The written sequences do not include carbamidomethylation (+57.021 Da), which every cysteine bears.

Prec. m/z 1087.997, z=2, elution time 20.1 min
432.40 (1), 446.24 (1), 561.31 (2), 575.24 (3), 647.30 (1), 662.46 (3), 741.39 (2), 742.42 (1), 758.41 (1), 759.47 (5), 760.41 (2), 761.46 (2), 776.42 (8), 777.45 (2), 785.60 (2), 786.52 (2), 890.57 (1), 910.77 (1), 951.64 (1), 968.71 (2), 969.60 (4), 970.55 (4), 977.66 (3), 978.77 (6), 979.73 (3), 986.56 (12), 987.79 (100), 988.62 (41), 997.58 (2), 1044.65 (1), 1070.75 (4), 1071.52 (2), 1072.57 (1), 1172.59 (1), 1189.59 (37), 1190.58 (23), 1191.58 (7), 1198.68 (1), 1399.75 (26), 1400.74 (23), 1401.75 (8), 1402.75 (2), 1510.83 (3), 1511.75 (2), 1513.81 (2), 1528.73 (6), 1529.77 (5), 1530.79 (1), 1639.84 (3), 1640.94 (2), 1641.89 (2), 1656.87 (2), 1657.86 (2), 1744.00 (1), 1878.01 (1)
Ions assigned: [(561.31, "y4"), (662.46, "y5"), (977.66, "y8"), (1189.59, "y10"), (1399.75, "y12"), (1528.73, "y13"), (1656.87, "y14"), (987.79, "y17(2+)"), (776.42, "b7"), (986.56, "b9"), (1513.81, "b14"), (1510.83, "y13-H2O"), (1639.84, "y14-NH3"), (978.77, "y17-H2O(2+)"), (758.41, "b7-H2O"), (759.47, "b7-NH3"), (969.60, "b9-NH3"), (760.41, "b7-NH3 iso1"), (777.45, "b7 iso1"), (1190.58, "y10 iso1"), (1400.74, "y12 iso1"), (1529.77, "y13 iso1"), (1640.94, "y14-NH3 iso1"), (1657.86, "y14 iso1")]
Sequence: SNPGYQEPIPDSEVTEQER (0.99)
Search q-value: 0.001; Source protein: Alba_-_putative (LINF_340031800, A0A6L0XNY9); Taxon: Leishmania infantum; Order not shown by the fragments: S1-N2, P3-Y5, P8-I9, P10-D11, S12-V14, E16-R19

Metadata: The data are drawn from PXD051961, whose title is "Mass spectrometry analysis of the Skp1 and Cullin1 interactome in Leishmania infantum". Biological source: Leishmania infantum. The sample: material: promastigote cells; genotype: parental Cas9 T7 (untagged control); treatment: anti-myc pull-down, no bait (control); extract: anti-myc immunoprecipitate, on-bead tryptic digest. Digestion protease: trypsin. Which instrument and fragmentation? LTQ Orbitrap Velos and CID. MS2 resolution: low (0.5 m/z tolerance).